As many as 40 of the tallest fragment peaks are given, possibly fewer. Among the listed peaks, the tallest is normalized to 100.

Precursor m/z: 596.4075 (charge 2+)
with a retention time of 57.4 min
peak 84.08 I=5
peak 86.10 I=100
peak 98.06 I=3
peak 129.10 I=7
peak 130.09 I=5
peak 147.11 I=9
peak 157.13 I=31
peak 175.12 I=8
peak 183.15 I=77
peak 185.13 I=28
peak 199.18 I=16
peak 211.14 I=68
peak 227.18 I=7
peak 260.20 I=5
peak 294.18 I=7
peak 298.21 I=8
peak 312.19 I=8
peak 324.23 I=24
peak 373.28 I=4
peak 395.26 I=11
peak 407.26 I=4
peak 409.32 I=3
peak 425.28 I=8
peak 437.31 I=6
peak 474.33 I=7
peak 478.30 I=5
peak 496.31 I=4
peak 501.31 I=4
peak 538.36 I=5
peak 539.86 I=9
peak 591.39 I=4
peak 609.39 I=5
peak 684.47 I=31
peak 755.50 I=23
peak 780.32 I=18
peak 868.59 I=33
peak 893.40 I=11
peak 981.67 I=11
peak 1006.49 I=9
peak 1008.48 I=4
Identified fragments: Imm-K-17 = 84.08, Imm-L/I = 86.10, y1-18 = 129.10, y1-17 = 130.09, y1 = 147.11, int LA-28 = 157.13, a2 = 183.15, int LA = 185.13, int IL-28 = 199.18, b2 = 211.14, int IL = 227.18, y2 = 260.20, int PLT-18 = 294.18, int ILA = 298.21, int PLT = 312.19, b3 = 324.23, y3 = 373.28, int PILA = 395.26, a4 = 409.32, int PLTL = 425.28, b4 = 437.31, y4 = 474.33, int PLTLL = 538.36, y10^2 = 539.86, y6 = 684.47, y7 = 755.50, y8 = 868.59, y9 = 981.67
Rank 1: LPILAPLTLLK
Chance of being right: 99%
Competing matches: nothing close
Mods: none; From protein: DUF523 and DUF1722 domain-containing protein (A6E75_16835, A0A2T9QEE7); Taxon: Salmonella enterica; Observed mass: 1190.800 Da

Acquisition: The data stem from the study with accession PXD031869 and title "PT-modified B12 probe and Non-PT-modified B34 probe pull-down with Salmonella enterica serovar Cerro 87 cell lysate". This one is from Salmonella enterica subsp. enterica serovar Cerro. Pull-down of proteins from Salmonella enterica serovar Cerro 87 lysate using biotinylated DNA probes with or without phosphorothioate (PT) modification. The design compares proteins bound to the PT-modified probe (B12) with those bound to the non-PT probe (B34), which has the same sequence. Sample conditions: strain: Cerro 87; material: cell lysate pull-down; medium: LB; treatment: PT-modified DNA probe B12 pull-down. The peptides come from proteins digested with trypsin. For these measurements the instrument was Q Exactive.